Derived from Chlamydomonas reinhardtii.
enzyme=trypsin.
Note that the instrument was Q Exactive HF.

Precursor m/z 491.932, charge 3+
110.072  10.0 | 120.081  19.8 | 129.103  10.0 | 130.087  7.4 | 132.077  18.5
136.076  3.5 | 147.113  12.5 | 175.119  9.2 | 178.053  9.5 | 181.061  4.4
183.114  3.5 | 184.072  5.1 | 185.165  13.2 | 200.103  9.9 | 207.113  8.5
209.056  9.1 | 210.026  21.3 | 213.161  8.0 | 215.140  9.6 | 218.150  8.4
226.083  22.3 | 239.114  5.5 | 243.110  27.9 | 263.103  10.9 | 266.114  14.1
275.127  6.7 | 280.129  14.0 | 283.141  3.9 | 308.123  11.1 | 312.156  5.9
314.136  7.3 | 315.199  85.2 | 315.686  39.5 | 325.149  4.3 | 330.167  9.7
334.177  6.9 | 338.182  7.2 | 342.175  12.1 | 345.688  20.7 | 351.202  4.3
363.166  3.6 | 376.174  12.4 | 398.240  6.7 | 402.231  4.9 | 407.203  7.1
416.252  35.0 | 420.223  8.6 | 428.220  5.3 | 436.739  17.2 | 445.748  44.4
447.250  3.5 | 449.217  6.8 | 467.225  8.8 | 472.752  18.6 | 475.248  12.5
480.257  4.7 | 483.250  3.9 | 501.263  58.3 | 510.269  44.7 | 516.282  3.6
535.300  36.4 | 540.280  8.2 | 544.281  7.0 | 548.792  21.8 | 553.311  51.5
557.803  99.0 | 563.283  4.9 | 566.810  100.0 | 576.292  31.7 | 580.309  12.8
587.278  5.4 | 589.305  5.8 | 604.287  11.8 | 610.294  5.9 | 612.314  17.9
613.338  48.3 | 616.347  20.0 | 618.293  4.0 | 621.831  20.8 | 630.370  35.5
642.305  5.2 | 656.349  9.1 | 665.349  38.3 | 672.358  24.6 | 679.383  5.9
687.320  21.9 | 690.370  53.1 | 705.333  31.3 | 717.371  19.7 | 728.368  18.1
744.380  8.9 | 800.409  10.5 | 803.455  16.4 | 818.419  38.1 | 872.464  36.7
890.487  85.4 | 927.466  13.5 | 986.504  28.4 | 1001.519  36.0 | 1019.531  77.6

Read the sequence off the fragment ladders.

Precursor m/z 491.932, charge 3+, neutral mass 1472.774 Da.

Series: y; read from: C-terminus; start: water plus a proton (19.018):
y1 147.113: +128.095 = K
y2 218.150: +71.037 = A
y4 416.252: +198.102 = a gap that could be P + T
y5 553.311: +137.059 = H
y6 690.370: +137.059 = H
y7 803.455: +113.085 = L/I
y8 890.487: +87.032 = S
y9 1019.531: +129.044 = E
Delta mass, final y ion to intact peptide (MH+): 454.25 = a stretch of undetermined residues

Start at 1.007 (a proton) and follow the b series from the N-terminus:
b2 243.110: +242.103 = a gap that could be N + Q
b3 342.175: +99.065 = V

Across the two ladders, b 342.175 to the complement of y 1019.531: 113.08 = L/I

The steps fix [242.103]VLESLHH[198.102]AK, where a mass stands for residues that they leave open. Mass does not tell L from I, so L stands for either.

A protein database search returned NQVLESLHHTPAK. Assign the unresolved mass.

The gap of 242.103 is NQ, calculated 242.102.
The gap of 198.102 is TP, calculated 198.100.
Whole peptide: calculated 1472.774 Da, measured 1472.774.

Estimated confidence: secure
Assignments: 110.072 is Imm-H, 129.103 is y1-18, 130.087 is y1-17, 147.113 is y1, 185.165 is int VL-28, 213.161 is int VL, 218.150 is y2, 226.083 is b2-17, 239.114 is int HT, 243.110 is b2, 275.127 is int HH, 312.156 is int LES-18, 325.149 is b3-17, 330.167 is int LES, 338.182 is int SLH, 342.175 is b3, 345.688 is y6^2+, 376.174 is int HHT, 398.240 is y4-18, 402.231 is y7^2+, 407.203 is int HTPA, 416.252 is y4, 436.739 is y8-18^2+, 445.748 is y8^2+, 467.225 is int ESLH, 501.263 is y9-18^2+, 510.269 is y9^2+, 535.300 is y5-18, 553.311 is y5, 557.803 is y10-18^2+, 566.810 is y10^2+, 616.347 is y11^2+, 672.358 is y6-18, 690.370 is y6, 803.455 is y7, 890.487 is y8, 1001.519 is y9-18, 1019.531 is y9